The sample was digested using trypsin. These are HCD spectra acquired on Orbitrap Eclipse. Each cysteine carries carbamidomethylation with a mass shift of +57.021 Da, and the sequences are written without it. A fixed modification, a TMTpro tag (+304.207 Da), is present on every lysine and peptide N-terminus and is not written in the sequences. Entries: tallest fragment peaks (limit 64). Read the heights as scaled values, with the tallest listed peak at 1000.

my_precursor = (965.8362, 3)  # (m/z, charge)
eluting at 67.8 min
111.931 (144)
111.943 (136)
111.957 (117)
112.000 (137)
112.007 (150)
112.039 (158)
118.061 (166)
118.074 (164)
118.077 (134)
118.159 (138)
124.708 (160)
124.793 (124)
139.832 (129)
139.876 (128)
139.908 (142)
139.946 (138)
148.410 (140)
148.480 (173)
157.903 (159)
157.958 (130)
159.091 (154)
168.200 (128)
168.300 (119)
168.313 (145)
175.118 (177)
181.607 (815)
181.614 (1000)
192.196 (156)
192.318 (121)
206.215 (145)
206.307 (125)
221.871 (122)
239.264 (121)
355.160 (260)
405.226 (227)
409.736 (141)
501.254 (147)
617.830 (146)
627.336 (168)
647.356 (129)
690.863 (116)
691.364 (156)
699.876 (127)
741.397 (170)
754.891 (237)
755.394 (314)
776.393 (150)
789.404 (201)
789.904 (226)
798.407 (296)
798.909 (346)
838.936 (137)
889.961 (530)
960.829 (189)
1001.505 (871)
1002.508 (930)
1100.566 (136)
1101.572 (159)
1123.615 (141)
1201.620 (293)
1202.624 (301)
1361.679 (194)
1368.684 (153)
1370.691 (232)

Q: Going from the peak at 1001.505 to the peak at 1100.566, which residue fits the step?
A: Gap: 99.061 | Match: valine (V) | Residue mass: 99.068

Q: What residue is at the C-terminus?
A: Arginine (R).

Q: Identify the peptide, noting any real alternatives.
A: DRLEFWTQQSVTVPQELEMVR - 0.99

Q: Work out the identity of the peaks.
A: 175.118 -> y(1), 405.226 -> y(3), 647.356 -> y(5), 776.393 -> y(6), 1001.505 -> y(8), 501.254 -> y(8)²⁺, 1100.566 -> y(9), 1201.620 -> y(10), 409.736 -> b(4)²⁺, 690.863 -> b(8)²⁺, 754.891 -> b(9)²⁺, 798.407 -> b(10)²⁺, 1370.691 -> y(12)-NH3, 617.830 -> b(7)-H2O²⁺, 789.404 -> b(10)-H2O²⁺, 838.936 -> b(11)-H2O²⁺, 355.160 -> internal PQE, 159.091 -> imm. W, 691.364 -> b(8)²⁺ iso1, 755.394 -> b(9)²⁺ iso1, 789.904 -> b(10)-H2O²⁺ iso1, 798.909 -> b(10)²⁺ iso1, 1002.508 -> y(8) iso1, 1101.572 -> y(9) iso1, 1202.624 -> y(10) iso1

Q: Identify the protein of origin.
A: Nesprin-1 (SYNE1, Q8NF91), residues 6816 to 6836.

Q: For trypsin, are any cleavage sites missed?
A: Cleavage did not occur after R2; the total is 1.